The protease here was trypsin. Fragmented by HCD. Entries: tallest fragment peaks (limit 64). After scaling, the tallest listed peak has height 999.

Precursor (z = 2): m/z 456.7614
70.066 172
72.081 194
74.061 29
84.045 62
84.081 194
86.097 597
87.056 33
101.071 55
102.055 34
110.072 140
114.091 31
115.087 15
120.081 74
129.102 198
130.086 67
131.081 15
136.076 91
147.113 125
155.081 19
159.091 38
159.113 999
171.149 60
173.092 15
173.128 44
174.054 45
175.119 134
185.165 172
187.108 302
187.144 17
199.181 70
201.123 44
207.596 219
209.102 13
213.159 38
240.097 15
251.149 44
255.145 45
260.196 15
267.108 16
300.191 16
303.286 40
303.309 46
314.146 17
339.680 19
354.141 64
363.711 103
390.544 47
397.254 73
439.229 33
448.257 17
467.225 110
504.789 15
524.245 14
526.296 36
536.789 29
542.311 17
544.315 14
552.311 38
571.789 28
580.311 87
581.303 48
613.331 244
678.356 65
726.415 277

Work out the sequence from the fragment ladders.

The 2+ precursor ion, m/z 456.7614, has neutral mass 911.508 Da.

Here is the y series, read from the C-terminus and starting from water plus a proton (19.018):
y1 147.113: +128.095 = K
y2 260.196: +113.083 = L/I
y3 397.254: +137.058 = H
y4 526.296: +129.042 = E
y5 613.331: +87.035 = S
y6 726.415: +113.084 = L/I
MH+ exceeds the last y ion by 186.10, corresponding to a gap that could be S + V

b series from the N-terminal end, starting value H+ (1.007):
b2 187.108: +186.101 = a gap that could be S + V
b3 300.191: +113.083 = L/I

So far the sequence reads <186.101>LSEHLK, with masses in place of the unread parts. Each L may be isoleucine.

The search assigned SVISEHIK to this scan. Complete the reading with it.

186.101 Da is SV, whose residues add up to 186.100.
Whole peptide: calculated 911.508 Da, measured 911.508.

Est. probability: 0.99
Interpreted peaks: 72.081 = immonium V, 84.045 = immonium E-H2O, 84.081 = immonium K-NH3, 86.097 = immonium L/I, 102.055 = immonium E, 110.072 = immonium H, 129.102 = y1-H2O, 130.086 = y1-NH3, 147.113 = y1, 159.113 = a2, 173.128 = int. IS-CO, 185.165 = int. VI-CO, 187.108 = b2, 201.123 = int. IS, 213.159 = int. VI, 251.149 = int. HI, 260.196 = y2, 267.108 = int. EH, 300.191 = b3, 354.141 = int. SEH, 363.711 = y6++, 397.254 = y3, 467.225 = int. ISEH, 526.296 = y4, 613.331 = y5, 726.415 = y6